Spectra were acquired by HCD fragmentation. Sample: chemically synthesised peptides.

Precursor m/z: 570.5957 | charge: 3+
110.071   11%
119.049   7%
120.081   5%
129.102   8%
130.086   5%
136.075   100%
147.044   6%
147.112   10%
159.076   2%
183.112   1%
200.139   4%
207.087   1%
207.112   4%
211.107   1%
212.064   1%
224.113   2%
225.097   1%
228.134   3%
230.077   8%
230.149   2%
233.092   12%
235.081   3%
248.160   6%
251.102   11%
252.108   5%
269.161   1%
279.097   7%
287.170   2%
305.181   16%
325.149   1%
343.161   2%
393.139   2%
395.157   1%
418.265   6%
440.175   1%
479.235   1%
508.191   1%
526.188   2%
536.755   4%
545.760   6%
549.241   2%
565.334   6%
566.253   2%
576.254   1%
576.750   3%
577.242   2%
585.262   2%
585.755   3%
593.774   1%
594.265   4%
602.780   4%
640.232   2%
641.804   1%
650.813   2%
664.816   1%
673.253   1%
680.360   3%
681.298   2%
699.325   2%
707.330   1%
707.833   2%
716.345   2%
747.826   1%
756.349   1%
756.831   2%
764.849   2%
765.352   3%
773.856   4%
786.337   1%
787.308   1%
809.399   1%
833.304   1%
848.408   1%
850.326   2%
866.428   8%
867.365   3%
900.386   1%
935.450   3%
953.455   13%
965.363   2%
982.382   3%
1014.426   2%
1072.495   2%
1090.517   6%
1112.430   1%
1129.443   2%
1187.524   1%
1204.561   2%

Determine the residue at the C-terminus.
Residue: lysine (K).

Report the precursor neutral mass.
The value is 1708.765 Da, the product of (m/z − 1.00728) and 3.

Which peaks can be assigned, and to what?
* 147.112 = y1
* 248.160 = y2
* 305.181 = y3
* 418.265 = y4
* 565.334 = y5
* 680.360 = y6
* 809.399 = y7
* 866.428 = y8
* 953.455 = y9
* 1090.517 = y10
* 545.760 = y10^2+
* 1204.561 = y11
* 602.780 = y11^2+
* 716.345 = y13^2+
* 773.856 = y14^2+
* 279.097 = b2
* 393.139 = b3
* 129.102 = y1-H2O
* 130.086 = y1-NH3
* 230.149 = y2-H2O
* 287.170 = y3-H2O
* 848.408 = y8-H2O
* 935.450 = y9-H2O
* 1072.495 = y10-H2O
* 536.755 = y10-H2O^2+
* 1187.524 = y11-NH3
* 593.774 = y11-H2O^2+
* 594.265 = y11-NH3^2+
* 650.813 = y12-NH3^2+
* 707.833 = y13-NH3^2+
* 764.849 = y14-H2O^2+
* 765.352 = y14-NH3^2+
* 251.102 = a2
* 159.076 = internal-GT
* 200.139 = internal-NL-CO
* 207.087 = internal-HS-H2O
* 224.113 = internal-NH-CO
* 225.097 = internal-HS
* 228.134 = internal-NL
* 230.077 = internal-DN
* 252.108 = internal-NH
* 343.161 = internal-DNL
* 479.235 = internal-NLNH
* 110.071 = imm(H)
* 120.081 = imm(F)
* 136.075 = imm(Y)

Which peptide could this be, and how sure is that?
1) YDNLNHSGEDFLGTK (almost certain, 99%)